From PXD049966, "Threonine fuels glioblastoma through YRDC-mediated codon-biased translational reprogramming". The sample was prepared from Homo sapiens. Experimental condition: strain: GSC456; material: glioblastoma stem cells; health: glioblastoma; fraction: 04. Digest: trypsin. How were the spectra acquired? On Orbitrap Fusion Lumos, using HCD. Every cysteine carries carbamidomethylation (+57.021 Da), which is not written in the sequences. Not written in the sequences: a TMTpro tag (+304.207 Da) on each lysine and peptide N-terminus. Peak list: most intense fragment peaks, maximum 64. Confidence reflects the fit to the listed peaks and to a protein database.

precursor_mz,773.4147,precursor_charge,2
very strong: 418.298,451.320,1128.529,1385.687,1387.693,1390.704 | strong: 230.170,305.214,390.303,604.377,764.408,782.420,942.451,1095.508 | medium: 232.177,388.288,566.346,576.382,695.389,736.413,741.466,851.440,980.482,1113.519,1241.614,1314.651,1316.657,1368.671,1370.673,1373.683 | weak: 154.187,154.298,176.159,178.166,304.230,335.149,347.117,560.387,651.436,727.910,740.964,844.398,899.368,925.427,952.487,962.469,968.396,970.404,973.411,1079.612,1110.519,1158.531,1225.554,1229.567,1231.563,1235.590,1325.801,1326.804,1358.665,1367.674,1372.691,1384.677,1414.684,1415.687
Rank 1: LWCSEDK
Conf.: 99%
Other possibilities: nothing close
Elemental formula: C56[13C]14H110N12[15N]4O20S
Calculated mass: 1544.8154 Da
Error: -0.4 ppm
Share of listed intensity explained: 53%
Bonds covered: 6 of 6
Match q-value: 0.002
From protein: Serine-threonine kinase receptor-associated protein (STRAP, Q9Y3F4)
Organism: Homo sapiens
Neutral mass: 1544.815 Da
Stretches of unproven order: none
Peak assignments:
- 305.214: intact tag
- 347.117: WC internal
- 390.303: a1
- 418.298: b1
- 451.320: y1
- 566.346: y2
- 576.382: a2
- 604.377: b2
- 695.389: y3
- 736.413: a3
- 764.408: b3
- 782.420: y4
- 851.440: b4
- 925.427: y5-17
- 942.451: y5
- 952.487: a5
- 962.469: b5-18
- 980.482: b5
- 1095.508: b6
- 1110.519: y6-18
- 1128.529: y6